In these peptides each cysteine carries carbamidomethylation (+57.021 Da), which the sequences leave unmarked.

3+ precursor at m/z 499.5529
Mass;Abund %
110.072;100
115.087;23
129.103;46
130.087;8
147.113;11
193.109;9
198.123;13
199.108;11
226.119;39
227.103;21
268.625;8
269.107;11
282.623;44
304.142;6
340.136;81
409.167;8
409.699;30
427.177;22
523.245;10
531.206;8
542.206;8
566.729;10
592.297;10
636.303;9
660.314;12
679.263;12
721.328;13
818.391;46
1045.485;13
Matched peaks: y1 +K (147.113), y6 (592.297), y8 +PE (818.391), y8^2 (409.699), b2 +HM (269.107), b4 +SA (427.177), b5^2 +H (282.623), b6 +D (679.263), b6^2 (340.136), y1-H2O (129.103), y1-NH3 (130.087), b4-H2O (409.167), b10-H2O^2 (531.206), b11-H2O^2 (566.729), int PE-CO (199.108), int PE (227.103), imm. H (110.072)
Likeliest peptide: HMSAHDPESSAAEK
Conf.: firm, 99%
Modifications: none | Molecular formula: C60H93N19O24S | Explained intensity: 75% | Bond coverage: 6 of 13 | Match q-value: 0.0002 | Protein's organism: Nezara viridula | Residues the ladder does not order: H1-M2, S3-A4, P7-E8, S9-E13

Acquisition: The sample was taken from Nezara viridula. Sample conditions: material: salivary glands; sex and stage: mature female; extract: soluble protein extract, trypsin digest. Proteins were subjected to digestion with trypsin. Spectra from Q Exactive Plus.